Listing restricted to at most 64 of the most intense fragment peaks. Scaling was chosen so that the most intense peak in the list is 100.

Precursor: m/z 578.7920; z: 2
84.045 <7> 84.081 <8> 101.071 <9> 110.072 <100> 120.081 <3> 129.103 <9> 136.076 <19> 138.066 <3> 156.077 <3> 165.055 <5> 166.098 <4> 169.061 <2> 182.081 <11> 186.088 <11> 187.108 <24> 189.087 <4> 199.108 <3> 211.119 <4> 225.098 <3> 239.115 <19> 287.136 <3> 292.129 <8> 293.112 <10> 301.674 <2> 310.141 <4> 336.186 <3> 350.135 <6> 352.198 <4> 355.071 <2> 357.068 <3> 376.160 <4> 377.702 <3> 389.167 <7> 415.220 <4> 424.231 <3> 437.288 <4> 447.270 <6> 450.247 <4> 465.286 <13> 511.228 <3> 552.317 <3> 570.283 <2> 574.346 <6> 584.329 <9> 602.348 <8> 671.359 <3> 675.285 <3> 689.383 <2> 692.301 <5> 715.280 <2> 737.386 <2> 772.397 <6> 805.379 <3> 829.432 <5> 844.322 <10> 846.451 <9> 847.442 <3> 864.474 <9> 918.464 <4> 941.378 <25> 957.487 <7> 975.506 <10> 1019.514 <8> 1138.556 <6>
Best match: HTILHSTGQY
Match confidence: almost certain
PTMs: none | Chemical formula: C51H77N15O16 | Calculated mass: 1155.5673 Da | Matched intensity: 69% | Backbone bonds with an ion: 8 of 9 | From protein: Nuclear pore complex protein Nup107 (NUP107, P57740) | Protein's organism: Homo sapiens
Annotation: immonium Q-NH3 84.045, immonium Q 101.071, immonium H 110.072, immonium Y 136.076, y1 182.081, int. GQ 186.088, int. ST 189.087, a2 211.119, int. HS 225.098, b2 239.115, int. TGQ 287.136, y2-H2O 292.129, y2-NH3 293.112, b5²⁺ 301.674, y2 310.141, b6-H2O²⁺ 336.186, y3-NH3 350.135, b3 352.198, b8-H2O²⁺ 415.220, b8²⁺ 424.231, a4 437.288, b4-H2O 447.270, b4 465.286, prec-NH3²⁺ 570.283, a5 574.346, b5-H2O 584.329, b5 602.348, b6-H2O 671.359, y6-NH3 675.285, b6 689.383, y6 692.301, b7-H2O 772.397, y7 805.379, b8-H2O 829.432, b8 847.442, y8 918.464, b9-H2O 957.487, b9 975.506, y9 1019.514

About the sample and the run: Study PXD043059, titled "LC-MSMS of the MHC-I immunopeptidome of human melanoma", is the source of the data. The sample originates from Homo sapiens. Undigested sample; no protease applied. For these measurements the instrument was orbitrap.